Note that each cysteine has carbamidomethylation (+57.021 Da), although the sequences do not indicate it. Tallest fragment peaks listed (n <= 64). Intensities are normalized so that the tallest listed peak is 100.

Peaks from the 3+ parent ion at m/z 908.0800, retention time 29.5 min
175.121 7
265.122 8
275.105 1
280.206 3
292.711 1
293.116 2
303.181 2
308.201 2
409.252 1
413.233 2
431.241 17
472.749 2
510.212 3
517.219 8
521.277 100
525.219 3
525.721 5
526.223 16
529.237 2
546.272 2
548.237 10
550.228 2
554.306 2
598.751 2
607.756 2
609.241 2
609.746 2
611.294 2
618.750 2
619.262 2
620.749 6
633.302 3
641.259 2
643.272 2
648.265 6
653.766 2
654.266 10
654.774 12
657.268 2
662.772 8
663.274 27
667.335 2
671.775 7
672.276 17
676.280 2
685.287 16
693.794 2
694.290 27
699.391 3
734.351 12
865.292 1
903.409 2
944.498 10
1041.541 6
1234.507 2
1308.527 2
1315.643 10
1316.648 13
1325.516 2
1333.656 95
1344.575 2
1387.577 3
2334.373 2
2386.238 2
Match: (+43.01)-CDELEEDWIREYPPITSDQQR
Match confidence: 90%
Modified residues: carbamylation on the N-terminus | Chemical formula: C115H172N32O43S | Precursor error: +7.5 ppm | Bond coverage: 9 of 20 | Observed mass: 2721.218 Da
Fragment annotation: 175.121 y1 | 265.122 y4-17^2+ | 275.105 internal-EY-18 | 293.116 internal-EY | 303.181 y2 | 308.201 internal-PPI | 409.252 internal-PPIT | 413.233 y3-18 | 431.241 y3 | 472.749 y8^2+ | 521.277 y9^2+ | 529.237 y4-17 | 546.272 y4 | 633.302 y5 | 667.335 y11^2+ | 734.351 y6 | 944.498 y8 | 1041.541 y9 | 1315.643 y11-18 | 1316.648 y11-18 isotope | 1333.656 y11

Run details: Species: Homo sapiens. The experiment used HCD for fragmentation.